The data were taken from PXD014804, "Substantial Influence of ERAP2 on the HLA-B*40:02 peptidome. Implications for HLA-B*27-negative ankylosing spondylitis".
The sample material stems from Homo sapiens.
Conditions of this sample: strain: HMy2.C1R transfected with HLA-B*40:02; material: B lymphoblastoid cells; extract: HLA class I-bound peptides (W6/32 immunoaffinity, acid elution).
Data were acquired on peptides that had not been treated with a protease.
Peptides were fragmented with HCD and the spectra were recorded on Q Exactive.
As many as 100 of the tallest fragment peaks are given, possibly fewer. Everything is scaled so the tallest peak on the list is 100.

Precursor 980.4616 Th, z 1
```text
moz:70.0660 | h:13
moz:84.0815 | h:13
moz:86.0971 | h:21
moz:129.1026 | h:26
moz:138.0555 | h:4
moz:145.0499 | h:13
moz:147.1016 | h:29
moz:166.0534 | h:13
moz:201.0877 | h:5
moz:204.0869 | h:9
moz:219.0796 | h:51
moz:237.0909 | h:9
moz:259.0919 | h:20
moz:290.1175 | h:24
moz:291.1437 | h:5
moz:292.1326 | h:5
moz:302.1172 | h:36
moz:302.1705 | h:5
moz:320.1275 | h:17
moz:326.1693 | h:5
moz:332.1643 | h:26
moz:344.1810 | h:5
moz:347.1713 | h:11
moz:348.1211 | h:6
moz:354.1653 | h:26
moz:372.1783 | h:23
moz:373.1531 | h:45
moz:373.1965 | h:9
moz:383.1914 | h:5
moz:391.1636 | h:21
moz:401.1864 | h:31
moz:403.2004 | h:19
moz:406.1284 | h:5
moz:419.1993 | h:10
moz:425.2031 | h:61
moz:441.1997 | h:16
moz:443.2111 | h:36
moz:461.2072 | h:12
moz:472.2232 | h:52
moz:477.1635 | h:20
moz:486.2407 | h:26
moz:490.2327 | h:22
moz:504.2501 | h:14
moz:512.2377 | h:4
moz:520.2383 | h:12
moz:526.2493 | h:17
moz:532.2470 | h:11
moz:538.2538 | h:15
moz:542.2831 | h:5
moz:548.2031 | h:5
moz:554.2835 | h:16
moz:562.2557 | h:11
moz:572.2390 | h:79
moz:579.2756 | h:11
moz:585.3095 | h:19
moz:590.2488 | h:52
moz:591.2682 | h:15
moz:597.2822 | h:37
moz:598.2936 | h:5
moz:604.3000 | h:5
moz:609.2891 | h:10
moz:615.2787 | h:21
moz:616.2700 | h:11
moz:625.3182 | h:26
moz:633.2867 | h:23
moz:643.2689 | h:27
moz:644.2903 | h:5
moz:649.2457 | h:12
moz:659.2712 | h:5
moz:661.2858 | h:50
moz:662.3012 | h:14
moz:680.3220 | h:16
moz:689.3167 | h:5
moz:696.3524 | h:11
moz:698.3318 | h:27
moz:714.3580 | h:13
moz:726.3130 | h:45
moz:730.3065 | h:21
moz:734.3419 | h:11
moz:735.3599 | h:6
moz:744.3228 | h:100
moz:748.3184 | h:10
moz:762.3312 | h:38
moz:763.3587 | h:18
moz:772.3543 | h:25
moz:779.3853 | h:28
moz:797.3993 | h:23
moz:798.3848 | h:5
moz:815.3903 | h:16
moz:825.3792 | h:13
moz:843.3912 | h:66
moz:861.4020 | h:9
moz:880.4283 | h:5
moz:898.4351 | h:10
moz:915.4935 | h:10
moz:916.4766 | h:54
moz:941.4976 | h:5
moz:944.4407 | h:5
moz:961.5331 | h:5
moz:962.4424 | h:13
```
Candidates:
  EEIAM[+15.9949]ATVT (99%)
PTMs: oxidation on M5 | Elemental formula: C40H69N9O17S | Monoisotopic mass: 979.4532 Da | Error: +1.1 ppm | Intensity explained: 46% | Backbone bonds with an ion: 7 of 8 | Neutral mass: 979.454 Da
Fragment annotation:
b7-H2O	744.3228
b5-H2O	572.2390
b8-H2O	843.3912
b4-H2O	425.2031
b5	590.2488
b6	661.2858
b7	762.3312
int(M[+15.9949]AT-H2O)	302.1172
b4	443.2111
b7-CH4SO	698.3318
b6-H2O	643.2689
int(IAM[+15.9949])	332.1643
int(AM[+15.9949]A)	290.1175
b3	372.1783
a6	633.2867
b8-CH4SO	797.3993
int(AM[+15.9949]AT)	391.1636
L/I immonium	86.0971
b2	259.0919
int(IAM[+15.9949]A)	403.2004
int(M[+15.9949]AT)	320.1275
b5-CH4SO	526.2493
y5	538.2538
precursor-H2O	962.4424
int(EIAM[+15.9949])	461.2072
y5-H2O	520.2383
a7	734.3419
a5	562.2557
y6	609.2891
b8	861.4020
y3-H2O	302.1705
a3	344.1810